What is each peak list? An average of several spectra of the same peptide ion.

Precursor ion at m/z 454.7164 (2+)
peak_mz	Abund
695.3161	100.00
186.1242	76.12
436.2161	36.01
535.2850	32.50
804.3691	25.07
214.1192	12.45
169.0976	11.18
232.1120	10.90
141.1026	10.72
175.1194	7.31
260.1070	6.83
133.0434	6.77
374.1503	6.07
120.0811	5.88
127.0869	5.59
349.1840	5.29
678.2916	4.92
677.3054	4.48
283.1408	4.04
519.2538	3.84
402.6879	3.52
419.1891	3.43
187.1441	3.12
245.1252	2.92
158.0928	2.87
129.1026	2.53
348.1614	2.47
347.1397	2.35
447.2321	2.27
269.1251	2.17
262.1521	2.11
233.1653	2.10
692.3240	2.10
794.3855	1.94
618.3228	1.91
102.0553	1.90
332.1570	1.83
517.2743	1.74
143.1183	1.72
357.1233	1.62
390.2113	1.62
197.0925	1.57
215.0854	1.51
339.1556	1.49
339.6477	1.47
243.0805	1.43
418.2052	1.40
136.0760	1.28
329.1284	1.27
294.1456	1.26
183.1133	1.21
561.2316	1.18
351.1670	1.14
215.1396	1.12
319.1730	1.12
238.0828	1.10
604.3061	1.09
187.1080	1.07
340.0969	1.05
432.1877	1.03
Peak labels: {"133.0434": "imm. C(cam)", "158.0928": "y1-NH3", "169.0976": "internal-VS-H2O", "175.1194": "y1", "186.1242": "a2", "187.1080": "internal-VS", "197.0925": "b2-NH3", "214.1192": "b2", "232.1120": "internal-VC(+57.02)-CO", "245.1252": "y2-NH3", "260.1070": "internal-VC(+57.02)", "262.1521": "y2", "329.1284": "internal-C(+57.02)VS-H2O", "332.1570": "y3-NH3", "339.1556": "y6-H2O²⁺", "339.6477": "y6-NH3²⁺", "347.1397": "internal-C(+57.02)VS", "348.1614": "y6²⁺", "349.1840": "y3", "357.1233": "b3-NH3", "374.1503": "b3", "418.2052": "y4-H2O", "419.1891": "y4-NH3", "436.2161": "y4", "517.2743": "y5-H2O", "535.2850": "y5", "677.3054": "y6-H2O", "678.2916": "y6-NH3", "695.3161": "y6", "794.3855": "y7"}
Ranked matches: {"NVC(+57.02)VSSSR": "99%"}
Mods: carbamidomethylation on C3 | Elemental formula: C34H61N13O14S | Calculated mass: 907.4182 Da | Explained intensity: 79% | Residues whose order the peaks leave open: none

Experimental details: Sampled organism(s): Homo sapiens. MS/MS fragmentation: HCD.